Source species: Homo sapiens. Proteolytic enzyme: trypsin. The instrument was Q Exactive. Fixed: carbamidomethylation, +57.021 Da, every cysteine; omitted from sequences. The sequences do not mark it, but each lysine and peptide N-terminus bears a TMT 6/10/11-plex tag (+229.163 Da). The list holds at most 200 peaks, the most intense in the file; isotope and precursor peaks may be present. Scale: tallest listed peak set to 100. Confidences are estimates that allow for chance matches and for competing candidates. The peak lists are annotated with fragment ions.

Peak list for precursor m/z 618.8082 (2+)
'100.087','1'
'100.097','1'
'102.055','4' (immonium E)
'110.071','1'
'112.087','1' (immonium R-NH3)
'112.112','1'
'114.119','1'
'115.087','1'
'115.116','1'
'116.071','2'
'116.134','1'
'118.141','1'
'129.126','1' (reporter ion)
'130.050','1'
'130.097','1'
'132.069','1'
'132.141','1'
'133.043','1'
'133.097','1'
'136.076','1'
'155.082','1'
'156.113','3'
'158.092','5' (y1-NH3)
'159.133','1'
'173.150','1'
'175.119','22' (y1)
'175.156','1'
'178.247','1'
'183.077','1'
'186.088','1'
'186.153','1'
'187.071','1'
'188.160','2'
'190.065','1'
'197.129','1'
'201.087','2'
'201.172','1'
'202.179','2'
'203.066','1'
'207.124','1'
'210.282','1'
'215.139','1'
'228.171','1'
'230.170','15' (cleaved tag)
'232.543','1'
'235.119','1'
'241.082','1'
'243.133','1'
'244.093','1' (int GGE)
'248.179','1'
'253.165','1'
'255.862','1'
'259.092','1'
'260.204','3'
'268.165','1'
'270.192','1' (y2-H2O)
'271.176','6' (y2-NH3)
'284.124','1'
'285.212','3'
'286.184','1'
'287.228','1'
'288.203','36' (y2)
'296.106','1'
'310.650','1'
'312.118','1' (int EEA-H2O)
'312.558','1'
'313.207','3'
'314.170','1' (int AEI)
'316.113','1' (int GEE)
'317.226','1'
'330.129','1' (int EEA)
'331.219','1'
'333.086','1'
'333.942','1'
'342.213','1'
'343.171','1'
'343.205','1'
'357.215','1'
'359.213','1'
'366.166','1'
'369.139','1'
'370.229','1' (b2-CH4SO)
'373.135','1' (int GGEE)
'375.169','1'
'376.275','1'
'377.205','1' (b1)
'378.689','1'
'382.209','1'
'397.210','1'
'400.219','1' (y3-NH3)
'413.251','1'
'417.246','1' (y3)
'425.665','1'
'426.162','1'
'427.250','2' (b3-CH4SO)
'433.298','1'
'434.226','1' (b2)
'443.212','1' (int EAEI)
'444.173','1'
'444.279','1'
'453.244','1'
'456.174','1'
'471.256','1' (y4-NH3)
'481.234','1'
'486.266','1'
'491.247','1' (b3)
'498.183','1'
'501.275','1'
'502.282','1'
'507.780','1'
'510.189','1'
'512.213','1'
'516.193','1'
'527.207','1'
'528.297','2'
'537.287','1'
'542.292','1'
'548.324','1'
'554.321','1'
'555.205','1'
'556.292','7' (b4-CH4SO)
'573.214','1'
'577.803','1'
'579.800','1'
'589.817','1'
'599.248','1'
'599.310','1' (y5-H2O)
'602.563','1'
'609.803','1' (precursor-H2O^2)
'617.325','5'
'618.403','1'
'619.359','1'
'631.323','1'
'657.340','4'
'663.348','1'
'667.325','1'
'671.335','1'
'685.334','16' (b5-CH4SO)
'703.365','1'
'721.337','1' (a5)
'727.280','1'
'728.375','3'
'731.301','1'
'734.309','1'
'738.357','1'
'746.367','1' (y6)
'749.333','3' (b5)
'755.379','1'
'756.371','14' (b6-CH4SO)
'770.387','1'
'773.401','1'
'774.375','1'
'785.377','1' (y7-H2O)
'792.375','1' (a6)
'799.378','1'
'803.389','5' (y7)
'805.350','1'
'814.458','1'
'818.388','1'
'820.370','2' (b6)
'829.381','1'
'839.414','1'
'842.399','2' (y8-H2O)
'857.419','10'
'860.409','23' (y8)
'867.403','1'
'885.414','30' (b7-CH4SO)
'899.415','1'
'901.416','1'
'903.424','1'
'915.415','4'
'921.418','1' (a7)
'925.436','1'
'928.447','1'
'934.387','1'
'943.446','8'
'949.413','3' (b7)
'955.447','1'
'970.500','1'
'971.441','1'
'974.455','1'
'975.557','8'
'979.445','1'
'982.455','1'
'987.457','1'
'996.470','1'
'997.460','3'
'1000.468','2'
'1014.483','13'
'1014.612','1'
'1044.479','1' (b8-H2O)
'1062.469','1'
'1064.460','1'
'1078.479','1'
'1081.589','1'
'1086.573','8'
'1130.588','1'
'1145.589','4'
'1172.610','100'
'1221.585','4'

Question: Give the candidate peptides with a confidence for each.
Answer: M(ox)GGEEAEIR
Est. probability: 0.99
Other candidates: none

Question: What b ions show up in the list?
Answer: b1, b2, b3, b5, b6 and b7.